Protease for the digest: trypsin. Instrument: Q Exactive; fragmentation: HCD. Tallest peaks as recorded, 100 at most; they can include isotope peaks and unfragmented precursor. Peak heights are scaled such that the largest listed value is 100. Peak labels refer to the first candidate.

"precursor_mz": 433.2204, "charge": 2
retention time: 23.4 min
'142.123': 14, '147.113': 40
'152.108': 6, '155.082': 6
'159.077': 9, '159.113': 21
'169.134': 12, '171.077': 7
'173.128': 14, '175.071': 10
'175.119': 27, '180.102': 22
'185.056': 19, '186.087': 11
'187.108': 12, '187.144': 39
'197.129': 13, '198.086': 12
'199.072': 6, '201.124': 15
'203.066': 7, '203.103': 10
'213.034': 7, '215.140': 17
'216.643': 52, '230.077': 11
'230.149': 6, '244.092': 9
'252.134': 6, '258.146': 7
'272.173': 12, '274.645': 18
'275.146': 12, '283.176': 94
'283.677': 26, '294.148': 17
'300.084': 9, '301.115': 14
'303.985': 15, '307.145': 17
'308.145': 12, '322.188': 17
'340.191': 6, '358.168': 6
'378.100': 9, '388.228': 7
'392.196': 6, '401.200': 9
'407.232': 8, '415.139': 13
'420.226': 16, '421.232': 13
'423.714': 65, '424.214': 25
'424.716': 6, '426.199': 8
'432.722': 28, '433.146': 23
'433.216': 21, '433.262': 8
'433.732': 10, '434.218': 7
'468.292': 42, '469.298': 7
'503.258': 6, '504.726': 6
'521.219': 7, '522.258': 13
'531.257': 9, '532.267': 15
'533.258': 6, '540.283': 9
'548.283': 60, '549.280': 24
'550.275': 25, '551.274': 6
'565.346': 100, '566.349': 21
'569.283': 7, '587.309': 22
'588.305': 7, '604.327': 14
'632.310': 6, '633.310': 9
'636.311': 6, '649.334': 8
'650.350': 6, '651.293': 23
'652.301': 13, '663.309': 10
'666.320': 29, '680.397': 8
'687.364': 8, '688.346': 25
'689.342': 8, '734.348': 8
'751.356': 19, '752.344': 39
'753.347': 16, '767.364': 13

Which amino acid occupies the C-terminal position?
It is lysine (K).

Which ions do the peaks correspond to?
147.113: y1 | 187.144: a2 | 197.129: b2-H2O | 215.140: b2 | 230.149: y2-CH4SO | 294.148: y2 | 407.232: y3 | 433.216: p++ | 522.258: y4 | 651.293: y5 | 652.301: y5 isotope | 688.346: y6-CH4SO | 734.348: y6-H2O | 752.344: y6 | 753.347: y6 isotope

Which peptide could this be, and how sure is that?
LTEDIM[Oxidation]K
Estimated confidence: firm
Competing matches: none close
Another precursor seems to contribute: AGGDPPVPR (2+), giving 175.119: y1 | 186.087: b3 | 272.173: y2 | 301.115: b4 | 468.292: y4 | 565.346: y5